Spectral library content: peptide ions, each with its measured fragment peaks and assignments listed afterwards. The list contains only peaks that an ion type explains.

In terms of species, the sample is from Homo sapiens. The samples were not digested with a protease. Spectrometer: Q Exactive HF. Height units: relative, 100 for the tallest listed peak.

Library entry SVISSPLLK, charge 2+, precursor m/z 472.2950
70.066: 20% "immonium P"
72.081: 49% "immonium V"
84.081: 9% "immonium K-NH3"
86.097: 100% "immonium L/I"
129.102: 12% "y1-H2O"
147.113: 7% "y1"
159.113: 92% "a2"
173.128: 12% "internal-IS-CO"
183.149: 6% "internal-PL-CO"
187.108: 35% "b2"
201.123: 6% "internal-IS"
211.144: 7% "internal-PL"
260.197: 4% "y2"
324.228: 3% "internal-PLL"
557.362: 8% "y5"
644.398: 32% "y6"
757.480: 37% "y7"
Estimated probability: 99%